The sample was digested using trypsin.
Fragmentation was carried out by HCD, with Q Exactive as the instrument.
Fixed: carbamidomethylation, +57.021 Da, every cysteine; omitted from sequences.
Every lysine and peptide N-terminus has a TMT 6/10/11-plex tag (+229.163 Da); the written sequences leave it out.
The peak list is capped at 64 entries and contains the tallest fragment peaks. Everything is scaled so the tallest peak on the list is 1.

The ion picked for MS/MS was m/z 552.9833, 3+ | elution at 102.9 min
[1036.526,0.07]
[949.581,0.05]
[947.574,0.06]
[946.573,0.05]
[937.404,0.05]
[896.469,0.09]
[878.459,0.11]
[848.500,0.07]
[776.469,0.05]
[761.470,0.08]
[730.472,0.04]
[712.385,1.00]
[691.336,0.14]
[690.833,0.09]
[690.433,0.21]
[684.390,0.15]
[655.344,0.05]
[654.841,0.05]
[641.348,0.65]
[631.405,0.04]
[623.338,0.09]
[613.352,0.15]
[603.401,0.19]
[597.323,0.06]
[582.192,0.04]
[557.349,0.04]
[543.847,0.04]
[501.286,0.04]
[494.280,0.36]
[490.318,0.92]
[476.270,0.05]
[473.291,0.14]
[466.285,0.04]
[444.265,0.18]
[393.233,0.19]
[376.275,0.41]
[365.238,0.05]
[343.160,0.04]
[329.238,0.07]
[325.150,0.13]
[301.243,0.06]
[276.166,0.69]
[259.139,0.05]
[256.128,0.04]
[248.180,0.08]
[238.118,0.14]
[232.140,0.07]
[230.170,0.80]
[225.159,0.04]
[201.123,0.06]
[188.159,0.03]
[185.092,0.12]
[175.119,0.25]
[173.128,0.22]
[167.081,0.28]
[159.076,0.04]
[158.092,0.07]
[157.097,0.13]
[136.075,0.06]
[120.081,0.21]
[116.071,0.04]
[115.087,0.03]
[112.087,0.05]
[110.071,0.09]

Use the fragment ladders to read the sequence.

The precursor at m/z 552.9833, charge 3+, has a neutral mass of 1655.928 Da.

The y ladder begins at 19.018 (water plus a proton) and is read from the C-terminus:
y1 376.275: +357.257 = K(+229.16)
y2 490.318: +114.043 = N
y3 603.401: +113.083 = L/I
y4 690.433: +87.032 = S
y5 761.470: +71.037 = A
y6 848.500: +87.030 = S
Whole peptide (MH+) minus the last y ion: 808.44 = a gap that this step does not resolve

b ions, from the N-terminus, starting at a proton (1.007):
b1 393.233: +392.226 = Y with the terminal +229.16
b2 494.280: +101.047 = T
b3 641.348: +147.068 = F
b4 712.385: +71.037 = A
b6 896.469: +184.084 = a gap that fits P + S (order open)

Given the precursor mass, the b ion at 712.385 and the y ion at 848.500 break bonds that are 97.06 apart: P

So the match is YTFAPSASLNK, and its mass works out to 1655.929 Da. Telling L from I takes more than these masses.

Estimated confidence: almost certain
Annotation: 712.385 = b4 | 490.318 = y2 | 230.170 = intact tag | 641.348 = b3 | 376.275 = y1 | 494.280 = b2 | 167.081 = int(PS-H2O) | 173.128 = int(SL-CO) | 120.081 = immonium F | 690.433 = y4 | 393.233 = b1 | 603.401 = y3 | 613.352 = a3 | 684.390 = a4 | 238.118 = int(APS-H2O) | 157.097 = int(PS-CO) | 185.092 = int(PS) | 878.459 = b6-H2O | 623.338 = b3-H2O | 896.469 = b6 | 761.470 = y5 | 848.500 = y6 | 1036.526 = b8-H2O | 136.075 = immonium Y | 201.123 = int(SL) | 365.238 = a1 | 476.270 = b2-H2O | 466.285 = a2 | 159.076 = int(SA) | 256.128 = int(APS) | 343.160 = int(PSAS)